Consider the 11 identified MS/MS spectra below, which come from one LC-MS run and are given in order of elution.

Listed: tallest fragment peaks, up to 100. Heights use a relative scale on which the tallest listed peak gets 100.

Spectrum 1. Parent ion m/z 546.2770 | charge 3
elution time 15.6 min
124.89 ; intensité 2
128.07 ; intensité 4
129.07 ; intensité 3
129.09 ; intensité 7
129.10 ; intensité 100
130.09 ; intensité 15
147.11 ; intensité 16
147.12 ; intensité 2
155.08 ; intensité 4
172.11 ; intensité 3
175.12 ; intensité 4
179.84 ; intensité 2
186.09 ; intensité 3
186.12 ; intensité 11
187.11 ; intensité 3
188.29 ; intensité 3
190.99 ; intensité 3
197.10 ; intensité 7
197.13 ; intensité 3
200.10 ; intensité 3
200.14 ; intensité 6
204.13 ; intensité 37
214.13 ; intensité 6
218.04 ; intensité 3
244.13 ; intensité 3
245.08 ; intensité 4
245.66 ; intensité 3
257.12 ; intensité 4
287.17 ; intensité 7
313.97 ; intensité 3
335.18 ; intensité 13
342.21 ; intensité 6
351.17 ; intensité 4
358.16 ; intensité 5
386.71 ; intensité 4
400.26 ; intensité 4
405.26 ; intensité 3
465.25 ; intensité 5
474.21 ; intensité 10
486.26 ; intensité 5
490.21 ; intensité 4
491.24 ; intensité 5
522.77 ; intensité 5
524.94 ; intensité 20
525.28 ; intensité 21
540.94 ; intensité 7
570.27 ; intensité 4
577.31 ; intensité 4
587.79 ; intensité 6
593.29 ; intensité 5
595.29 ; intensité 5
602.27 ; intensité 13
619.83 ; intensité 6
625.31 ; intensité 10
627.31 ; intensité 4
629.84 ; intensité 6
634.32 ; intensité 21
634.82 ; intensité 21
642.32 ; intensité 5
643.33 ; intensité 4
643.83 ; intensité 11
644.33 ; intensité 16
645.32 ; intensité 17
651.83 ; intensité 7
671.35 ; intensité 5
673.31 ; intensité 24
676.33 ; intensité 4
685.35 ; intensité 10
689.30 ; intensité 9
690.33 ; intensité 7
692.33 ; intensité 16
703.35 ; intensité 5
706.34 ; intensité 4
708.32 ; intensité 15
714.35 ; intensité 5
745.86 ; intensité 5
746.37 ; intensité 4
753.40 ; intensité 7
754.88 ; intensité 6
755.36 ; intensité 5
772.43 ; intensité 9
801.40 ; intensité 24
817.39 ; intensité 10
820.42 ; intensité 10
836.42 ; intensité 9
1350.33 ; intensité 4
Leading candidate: GRMEQAKKDEIM[Oxidation]GK - 98%
Calculated monoisotopic mass: 1635.8073 Da; Explained intensity: 60%; Protein's organism: Pseudoramibacter alactolyticus
Fragment ions: 129.10 y1-H2O; 130.09 y1-NH3; 147.11 y1; 186.12 y2-H2O; 187.11 y2-NH3; 197.10 b2-NH3; 204.13 y2; 214.13 b2; 287.17 y3-CH4SO; 351.17 y3; 358.16 int DEI; 400.26 y4-CH4SO; 465.25 b8++; 474.21 b4; 486.26 int KDEI; 522.77 b9++; 524.94 parent-CH4SO+++; 525.28 parent-CH4SO+++ 13C; 593.29 y5; 602.27 b5; 634.82 b11-H2O++; 643.83 b11++; 644.33 y6-CH4SO; 645.32 a6; 673.31 b6; 703.35 y12-H2O++; 708.32 y6; 745.86 b13++; 772.43 y7-CH4SO; 801.40 b7; 836.42 y7

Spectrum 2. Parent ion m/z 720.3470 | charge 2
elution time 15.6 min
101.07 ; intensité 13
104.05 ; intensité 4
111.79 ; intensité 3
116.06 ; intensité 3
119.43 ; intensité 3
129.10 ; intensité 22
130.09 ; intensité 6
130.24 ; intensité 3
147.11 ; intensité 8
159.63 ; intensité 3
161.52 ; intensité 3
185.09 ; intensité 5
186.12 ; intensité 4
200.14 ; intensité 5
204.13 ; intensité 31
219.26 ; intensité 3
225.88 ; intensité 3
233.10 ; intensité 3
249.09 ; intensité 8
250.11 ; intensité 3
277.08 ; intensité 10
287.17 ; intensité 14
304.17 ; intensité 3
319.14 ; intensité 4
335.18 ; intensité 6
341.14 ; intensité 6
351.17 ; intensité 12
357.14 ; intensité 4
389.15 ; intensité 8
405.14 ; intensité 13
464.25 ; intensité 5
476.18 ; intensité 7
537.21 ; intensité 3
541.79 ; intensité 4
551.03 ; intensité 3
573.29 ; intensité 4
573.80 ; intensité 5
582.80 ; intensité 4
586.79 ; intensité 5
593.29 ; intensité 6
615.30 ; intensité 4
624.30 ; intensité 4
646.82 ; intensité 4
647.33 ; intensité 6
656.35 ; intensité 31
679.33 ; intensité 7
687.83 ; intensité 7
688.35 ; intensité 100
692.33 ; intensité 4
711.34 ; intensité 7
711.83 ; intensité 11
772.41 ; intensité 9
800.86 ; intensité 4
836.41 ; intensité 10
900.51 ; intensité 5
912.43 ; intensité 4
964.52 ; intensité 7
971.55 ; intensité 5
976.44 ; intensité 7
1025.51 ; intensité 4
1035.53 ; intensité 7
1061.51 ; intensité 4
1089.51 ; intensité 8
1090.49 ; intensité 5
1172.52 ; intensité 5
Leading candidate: M[Oxidation]EQAKKDEIM[Oxidation]GK - 99%
Calculated monoisotopic mass: 1438.6796 Da; Explained intensity: 67%; Protein's organism: Pseudoramibacter alactolyticus
Fragment ions: 101.07 Q immonium; 104.05 M immonium; 129.10 y1-H2O; 130.09 y1-NH3; 147.11 y1; 186.12 y2-H2O; 204.13 y2; 249.09 a2; 277.08 b2; 287.17 y3-CH4SO; 341.14 b3-CH4SO; 351.17 y3; 405.14 b3; 464.25 y4; 476.18 b4; 573.29 y10-H2O++; 573.80 y10-NH3++; 593.29 y5; 646.82 y11++; 688.35 parent-CH4SO++; 711.34 parent-H2O++; 711.83 parent-NH3++; 772.41 y7-CH4SO; 836.41 y7; 900.51 y8-CH4SO; 964.52 y8; 971.55 y9-CH4SO; 976.44 b8; 1035.53 y9; 1089.51 b9

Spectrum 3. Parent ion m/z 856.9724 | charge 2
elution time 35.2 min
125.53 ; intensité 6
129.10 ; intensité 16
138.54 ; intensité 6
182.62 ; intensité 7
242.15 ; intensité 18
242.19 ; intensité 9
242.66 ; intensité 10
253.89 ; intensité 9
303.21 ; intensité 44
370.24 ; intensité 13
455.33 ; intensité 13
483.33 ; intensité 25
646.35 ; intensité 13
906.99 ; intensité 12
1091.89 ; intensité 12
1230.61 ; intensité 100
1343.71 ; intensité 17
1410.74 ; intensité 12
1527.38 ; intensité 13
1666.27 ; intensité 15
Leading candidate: KLQLPVC[Carbamidomethyl]IDVEDKR - 90%
Calculated monoisotopic mass: 1711.9291 Da; Explained intensity: 71%; Protein's organism: Pseudoramibacter alactolyticus
Fragment ions: 242.15 int LQ; 242.19 b2; 303.21 y2; 370.24 b3; 455.33 a4; 483.33 b4; 646.35 y5; 1230.61 y10; 1343.71 y11; 1410.74 b12

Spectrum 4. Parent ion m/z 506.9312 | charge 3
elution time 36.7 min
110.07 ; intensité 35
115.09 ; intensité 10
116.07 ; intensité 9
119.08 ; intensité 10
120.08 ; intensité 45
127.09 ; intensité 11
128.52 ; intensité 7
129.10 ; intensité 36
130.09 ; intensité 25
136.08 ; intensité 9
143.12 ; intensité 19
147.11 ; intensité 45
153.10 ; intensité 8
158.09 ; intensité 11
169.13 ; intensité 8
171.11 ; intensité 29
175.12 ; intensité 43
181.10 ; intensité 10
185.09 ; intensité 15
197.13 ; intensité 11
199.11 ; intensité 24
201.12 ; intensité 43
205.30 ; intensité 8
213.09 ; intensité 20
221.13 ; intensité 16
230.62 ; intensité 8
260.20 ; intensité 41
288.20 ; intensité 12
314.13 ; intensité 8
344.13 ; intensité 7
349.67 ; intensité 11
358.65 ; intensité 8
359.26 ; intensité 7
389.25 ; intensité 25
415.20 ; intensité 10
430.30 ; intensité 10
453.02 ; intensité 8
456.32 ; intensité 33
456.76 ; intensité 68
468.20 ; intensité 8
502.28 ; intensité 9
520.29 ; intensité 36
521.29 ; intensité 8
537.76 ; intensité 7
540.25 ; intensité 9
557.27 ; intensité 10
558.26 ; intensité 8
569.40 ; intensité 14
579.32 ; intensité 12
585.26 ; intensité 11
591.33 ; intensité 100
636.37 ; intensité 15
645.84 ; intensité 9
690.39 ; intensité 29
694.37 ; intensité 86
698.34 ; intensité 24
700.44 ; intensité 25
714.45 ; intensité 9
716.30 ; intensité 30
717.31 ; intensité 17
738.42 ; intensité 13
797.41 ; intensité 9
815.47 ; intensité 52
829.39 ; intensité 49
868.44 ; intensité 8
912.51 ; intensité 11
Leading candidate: MPSRDELVAMTLR - 99%
Calculated monoisotopic mass: 1517.7694 Da; Explained intensity: 36%; Protein's organism: Pseudoramibacter alactolyticus
Fragment ions: 158.09 y1-NH3; 175.12 y1; 288.20 y2; 358.65 b6++; 389.25 y3; 415.20 b7++; 502.28 y4-H2O; 520.29 y4; 585.26 int PSRDE; 591.33 y5; 645.84 y11++; 690.39 y6; 694.37 y12++; 698.34 int PSRDEL; 716.30 b6; 829.39 b7

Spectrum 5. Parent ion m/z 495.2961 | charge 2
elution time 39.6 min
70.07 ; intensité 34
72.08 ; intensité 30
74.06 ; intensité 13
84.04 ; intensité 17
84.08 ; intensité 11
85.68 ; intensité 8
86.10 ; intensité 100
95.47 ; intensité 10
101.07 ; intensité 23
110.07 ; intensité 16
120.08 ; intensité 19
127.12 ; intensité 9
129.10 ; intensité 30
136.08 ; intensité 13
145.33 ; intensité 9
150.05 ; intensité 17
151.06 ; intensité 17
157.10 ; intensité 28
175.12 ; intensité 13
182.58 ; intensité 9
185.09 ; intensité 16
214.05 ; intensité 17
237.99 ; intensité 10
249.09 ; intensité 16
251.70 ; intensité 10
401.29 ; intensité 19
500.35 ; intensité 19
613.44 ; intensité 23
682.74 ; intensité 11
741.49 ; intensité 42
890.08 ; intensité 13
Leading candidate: TM[Oxidation]QLVLLR - 99%
Calculated monoisotopic mass: 988.5739 Da; Explained intensity: 53%; Protein's organism: Pseudoramibacter alactolyticus
Fragment ions: 72.08 V immonium; 74.06 a1; 84.04 Q-NH3 immonium; 86.10 L/I immonium; 101.07 Q immonium; 175.12 y1; 185.09 b2-CH4SO; 249.09 b2; 401.29 y3; 500.35 y4; 613.44 y5; 741.49 y6

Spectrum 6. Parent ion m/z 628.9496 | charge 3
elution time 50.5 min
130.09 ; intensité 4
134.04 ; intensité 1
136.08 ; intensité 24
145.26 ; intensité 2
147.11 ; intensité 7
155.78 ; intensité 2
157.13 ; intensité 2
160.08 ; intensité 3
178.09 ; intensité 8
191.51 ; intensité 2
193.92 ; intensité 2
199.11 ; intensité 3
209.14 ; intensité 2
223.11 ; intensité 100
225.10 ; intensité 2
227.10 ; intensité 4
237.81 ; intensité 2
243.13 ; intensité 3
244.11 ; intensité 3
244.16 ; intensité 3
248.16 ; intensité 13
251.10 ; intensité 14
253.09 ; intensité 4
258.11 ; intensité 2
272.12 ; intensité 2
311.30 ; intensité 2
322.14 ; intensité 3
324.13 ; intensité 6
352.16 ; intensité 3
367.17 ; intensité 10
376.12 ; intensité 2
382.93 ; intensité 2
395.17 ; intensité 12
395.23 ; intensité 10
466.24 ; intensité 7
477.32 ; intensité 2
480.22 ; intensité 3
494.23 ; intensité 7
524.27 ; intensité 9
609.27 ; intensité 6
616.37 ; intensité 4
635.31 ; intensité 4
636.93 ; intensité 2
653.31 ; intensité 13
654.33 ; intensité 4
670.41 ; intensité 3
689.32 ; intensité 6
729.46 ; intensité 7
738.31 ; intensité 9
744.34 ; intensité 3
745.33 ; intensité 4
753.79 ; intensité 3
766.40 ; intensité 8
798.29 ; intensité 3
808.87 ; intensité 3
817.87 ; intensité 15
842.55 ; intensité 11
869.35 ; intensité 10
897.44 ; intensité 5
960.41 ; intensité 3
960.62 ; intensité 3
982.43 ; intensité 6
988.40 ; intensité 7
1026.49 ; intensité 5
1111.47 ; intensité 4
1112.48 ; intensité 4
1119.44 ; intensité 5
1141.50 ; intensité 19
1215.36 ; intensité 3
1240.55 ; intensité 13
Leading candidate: SYAADHVDEMIEEFTK - 99%
Calculated monoisotopic mass: 1883.8247 Da; Explained intensity: 68%; Protein's organism: Pseudoramibacter alactolyticus
Fragment ions: 130.09 y1-NH3; 136.08 Y immonium; 147.11 y1; 223.11 a2; 225.10 int DH-CO; 243.13 int IE; 248.16 y2; 251.10 b2; 253.09 int DH; 258.11 int AAD; 322.14 b3; 324.13 int ADH; 352.16 int DHV; 376.12 int DEM; 395.17 int AADH; 395.23 y3; 524.27 y4; 635.31 y5-H2O; 653.31 y5; 689.32 y11++; 738.31 y12-NH3++; 744.34 b7; 766.40 y6; 808.87 y14-H2O++; 817.87 y14++; 897.44 y7; 988.40 b9; 1026.49 y8; 1119.44 b10; 1141.50 y9; 1240.55 y10

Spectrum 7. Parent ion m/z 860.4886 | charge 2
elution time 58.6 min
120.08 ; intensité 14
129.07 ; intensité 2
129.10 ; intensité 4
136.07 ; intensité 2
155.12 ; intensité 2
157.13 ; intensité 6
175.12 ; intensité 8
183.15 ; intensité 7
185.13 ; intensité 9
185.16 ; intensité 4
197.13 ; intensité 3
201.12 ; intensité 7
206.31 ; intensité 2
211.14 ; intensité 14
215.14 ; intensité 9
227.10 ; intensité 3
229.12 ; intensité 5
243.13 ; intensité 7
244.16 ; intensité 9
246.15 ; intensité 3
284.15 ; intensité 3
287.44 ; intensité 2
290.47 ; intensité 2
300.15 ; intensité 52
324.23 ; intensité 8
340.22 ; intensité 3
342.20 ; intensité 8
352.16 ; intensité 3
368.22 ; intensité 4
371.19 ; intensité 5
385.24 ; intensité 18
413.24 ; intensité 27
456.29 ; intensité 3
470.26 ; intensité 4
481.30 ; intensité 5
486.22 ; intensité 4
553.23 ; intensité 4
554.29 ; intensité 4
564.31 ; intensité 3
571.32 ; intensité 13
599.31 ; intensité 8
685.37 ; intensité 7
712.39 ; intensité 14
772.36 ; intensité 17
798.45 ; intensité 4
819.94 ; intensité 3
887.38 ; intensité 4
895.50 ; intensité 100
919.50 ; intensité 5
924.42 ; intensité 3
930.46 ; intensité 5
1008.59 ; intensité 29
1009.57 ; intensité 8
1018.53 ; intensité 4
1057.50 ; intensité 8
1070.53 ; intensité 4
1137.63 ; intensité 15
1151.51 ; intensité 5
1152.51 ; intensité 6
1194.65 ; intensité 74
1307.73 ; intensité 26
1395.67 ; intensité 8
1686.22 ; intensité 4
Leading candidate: ALDILGELPINPEVAR - 99%
Calculated monoisotopic mass: 1718.9567 Da; Explained intensity: 72%; Protein's organism: Pseudoramibacter alactolyticus
Fragment ions: 157.13 a2; 175.12 y1; 183.15 int LP-CO; 185.13 b2; 201.12 int LD-CO; 211.14 int LP; 215.14 int EL-CO; 227.10 int PE; 229.12 int LD; 243.13 int EL; 246.15 y2; 300.15 b3; 324.23 int LPI; 342.20 int LDI; 385.24 a4; 413.24 b4; 554.29 y5-NH3; 571.32 y5; 712.39 b7; 798.45 y7; 895.50 y8; 1008.59 y9; 1137.63 y10; 1194.65 y11; 1307.73 y12

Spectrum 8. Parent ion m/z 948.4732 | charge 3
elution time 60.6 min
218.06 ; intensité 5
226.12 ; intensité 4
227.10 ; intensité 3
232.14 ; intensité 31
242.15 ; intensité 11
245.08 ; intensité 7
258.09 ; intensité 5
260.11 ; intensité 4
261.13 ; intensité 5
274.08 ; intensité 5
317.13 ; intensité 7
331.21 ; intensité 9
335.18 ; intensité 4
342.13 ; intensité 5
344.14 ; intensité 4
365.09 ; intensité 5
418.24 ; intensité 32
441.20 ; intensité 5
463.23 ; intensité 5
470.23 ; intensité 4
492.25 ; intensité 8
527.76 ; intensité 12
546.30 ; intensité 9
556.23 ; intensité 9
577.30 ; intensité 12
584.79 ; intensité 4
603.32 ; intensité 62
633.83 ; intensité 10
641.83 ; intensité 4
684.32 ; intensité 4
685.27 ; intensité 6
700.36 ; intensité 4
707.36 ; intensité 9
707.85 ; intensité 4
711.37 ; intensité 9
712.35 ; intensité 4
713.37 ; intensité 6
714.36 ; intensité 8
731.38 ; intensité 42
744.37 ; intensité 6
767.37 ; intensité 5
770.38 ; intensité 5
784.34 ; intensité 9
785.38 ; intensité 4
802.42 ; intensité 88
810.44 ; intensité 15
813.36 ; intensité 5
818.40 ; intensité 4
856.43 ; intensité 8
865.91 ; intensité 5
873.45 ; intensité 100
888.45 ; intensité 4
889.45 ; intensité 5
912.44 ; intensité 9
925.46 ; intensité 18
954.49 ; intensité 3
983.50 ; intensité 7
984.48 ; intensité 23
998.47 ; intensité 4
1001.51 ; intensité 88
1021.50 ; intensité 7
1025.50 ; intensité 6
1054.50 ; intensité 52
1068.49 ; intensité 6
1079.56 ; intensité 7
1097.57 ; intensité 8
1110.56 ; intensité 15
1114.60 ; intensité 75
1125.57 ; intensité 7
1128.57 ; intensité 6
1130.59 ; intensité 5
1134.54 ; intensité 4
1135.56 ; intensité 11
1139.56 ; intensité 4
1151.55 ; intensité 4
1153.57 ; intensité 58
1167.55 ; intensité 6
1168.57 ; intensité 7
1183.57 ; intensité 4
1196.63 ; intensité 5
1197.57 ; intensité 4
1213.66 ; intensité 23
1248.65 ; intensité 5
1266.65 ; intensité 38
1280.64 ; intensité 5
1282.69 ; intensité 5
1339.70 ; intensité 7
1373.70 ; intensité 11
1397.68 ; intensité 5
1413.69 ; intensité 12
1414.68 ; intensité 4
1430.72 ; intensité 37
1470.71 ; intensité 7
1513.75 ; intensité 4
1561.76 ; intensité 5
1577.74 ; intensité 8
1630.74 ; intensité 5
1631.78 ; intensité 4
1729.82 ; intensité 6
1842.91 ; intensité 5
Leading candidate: AGIKPEDVDEVLM[Oxidation]GC[Carbamidomethyl]VLQAAQGQSVGR - 99%
Calculated monoisotopic mass: 2842.3953 Da; Explained intensity: 82%; Protein's organism: Pseudoramibacter alactolyticus
Fragment ions: 218.06 int GC[Carbamidomethyl]; 227.10 int PE; 232.14 y2; 242.15 b3; 245.08 int ED; 260.11 int C[Carbamidomethyl]V; 261.13 int LM[Oxidation]; 317.13 int GC[Carbamidomethyl]V; 331.21 y3; 342.13 int PED; 344.14 int EDV; 365.09 int M[Oxidation]GC[Carbamidomethyl]; 418.24 y4; 441.20 int PEDV; 463.23 b9++; 492.25 y10-H2O++; 527.76 b10++; 546.30 y5; 556.23 int PEDVD; 603.32 y6; 633.83 b12++; 685.27 int PEDVDE; 707.36 b13++; 711.37 b7; 713.37 y7-H2O; 714.36 y7-NH3; 731.38 y7; 802.42 y8; 810.44 b8; 856.43 y9-NH3; 873.45 y9; 925.46 b9; 983.50 y10-H2O; 984.48 y10-NH3; 1001.51 y10; 1021.50 b19++; 1054.50 b10; 1097.57 y11-NH3; 1114.60 y11; 1125.57 a11; 1135.56 b11-H2O; 1153.57 b11; 1196.63 y12-NH3; 1213.66 y12; 1248.65 b12-H2O; 1266.65 b12; 1373.70 y13; 1413.69 b13; 1430.72 y14; 1470.71 b14; 1513.75 y15-CH4SO; 1577.74 y15; 1630.74 b15; 1729.82 b16; 1842.91 b17

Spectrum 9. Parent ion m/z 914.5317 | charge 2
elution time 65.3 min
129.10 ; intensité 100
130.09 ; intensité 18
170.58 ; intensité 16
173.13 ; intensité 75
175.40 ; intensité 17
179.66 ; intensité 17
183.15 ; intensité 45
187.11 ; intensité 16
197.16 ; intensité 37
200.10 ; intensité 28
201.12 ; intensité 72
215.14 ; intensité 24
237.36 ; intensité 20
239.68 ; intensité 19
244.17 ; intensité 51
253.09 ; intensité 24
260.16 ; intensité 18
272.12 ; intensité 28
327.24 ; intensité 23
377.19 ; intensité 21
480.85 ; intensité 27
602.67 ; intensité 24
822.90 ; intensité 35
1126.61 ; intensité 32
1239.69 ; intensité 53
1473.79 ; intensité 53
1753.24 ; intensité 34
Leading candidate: KIISFIDQIVAEVGAPK - 90%
Calculated monoisotopic mass: 1827.0506 Da; Explained intensity: 33%; Protein's organism: Pseudoramibacter alactolyticus
Fragment ions: 129.10 y1-H2O; 130.09 y1-NH3; 244.17 y2; 1126.61 y11; 1239.69 y12; 1473.79 y14

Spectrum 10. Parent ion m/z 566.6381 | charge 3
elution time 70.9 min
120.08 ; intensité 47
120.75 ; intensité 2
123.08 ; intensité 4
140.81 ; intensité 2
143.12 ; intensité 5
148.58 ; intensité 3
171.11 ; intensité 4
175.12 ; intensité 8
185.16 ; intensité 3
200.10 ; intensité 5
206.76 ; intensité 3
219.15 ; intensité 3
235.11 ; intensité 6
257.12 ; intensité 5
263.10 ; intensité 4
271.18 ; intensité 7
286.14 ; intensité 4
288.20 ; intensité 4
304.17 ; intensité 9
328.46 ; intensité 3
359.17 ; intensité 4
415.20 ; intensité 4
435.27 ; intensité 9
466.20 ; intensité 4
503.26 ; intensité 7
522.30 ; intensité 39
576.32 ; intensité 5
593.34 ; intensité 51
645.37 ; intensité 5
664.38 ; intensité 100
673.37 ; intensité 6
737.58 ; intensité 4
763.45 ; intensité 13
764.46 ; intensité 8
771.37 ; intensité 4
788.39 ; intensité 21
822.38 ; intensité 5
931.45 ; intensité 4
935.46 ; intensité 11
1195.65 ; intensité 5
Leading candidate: FGVAQGIDFVAASFIR - 99%
Calculated monoisotopic mass: 1696.8937 Da; Explained intensity: 86%; Protein's organism: Pseudoramibacter alactolyticus
Fragment ions: 120.08 F immonium; 143.12 int VA-CO; 171.11 int VA; 175.12 y1; 200.10 int AQ; 235.11 int SF; 257.12 int AQG; 263.10 int DF; 271.18 y2-NH3; 286.14 int GID; 288.20 y2; 304.17 b3; 435.27 y3; 503.26 b5; 522.30 y4; 593.34 y5; 645.37 a7; 664.38 y6; 673.37 b7; 763.45 y7; 771.37 b8-NH3; 788.39 b8; 935.46 b9; 1195.65 y11

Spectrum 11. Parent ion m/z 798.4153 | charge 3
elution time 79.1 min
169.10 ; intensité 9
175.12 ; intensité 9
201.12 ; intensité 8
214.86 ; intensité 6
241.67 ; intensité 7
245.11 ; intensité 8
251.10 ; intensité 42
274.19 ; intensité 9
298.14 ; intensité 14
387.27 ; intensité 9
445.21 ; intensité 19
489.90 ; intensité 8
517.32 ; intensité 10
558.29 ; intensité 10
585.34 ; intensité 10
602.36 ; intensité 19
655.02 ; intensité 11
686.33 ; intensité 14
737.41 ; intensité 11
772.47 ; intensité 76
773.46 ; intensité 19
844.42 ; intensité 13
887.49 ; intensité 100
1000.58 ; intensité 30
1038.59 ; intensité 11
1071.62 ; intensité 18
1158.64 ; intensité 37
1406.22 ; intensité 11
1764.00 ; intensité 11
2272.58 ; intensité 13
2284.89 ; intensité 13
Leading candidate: DYPAEFIQTGISAIDGLNTLVR - 90%
Calculated monoisotopic mass: 2392.2274 Da; Explained intensity: 70%; Protein's organism: Pseudoramibacter alactolyticus
Fragment ions: 169.10 int PA; 175.12 y1; 251.10 a2; 274.19 y2; 298.14 int PAE; 387.27 y3; 445.21 int PAEF; 558.29 int PAEFI; 585.34 y5-NH3; 602.36 y5; 772.47 y7; 887.49 y8; 1000.58 y9; 1071.62 y10; 1158.64 y11

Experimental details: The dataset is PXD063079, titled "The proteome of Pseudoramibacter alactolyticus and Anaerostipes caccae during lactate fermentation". The study covers Anaerostipes caccae and Pseudoramibacter alactolyticus. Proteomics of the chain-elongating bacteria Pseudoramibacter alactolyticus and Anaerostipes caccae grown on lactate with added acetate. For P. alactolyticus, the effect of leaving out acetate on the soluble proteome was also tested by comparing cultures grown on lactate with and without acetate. Conditions of this sample: material: cells; time: mid-exponential phase. Protease: trypsin. Peptides were fragmented with HCD and the spectra were recorded on Q Exactive.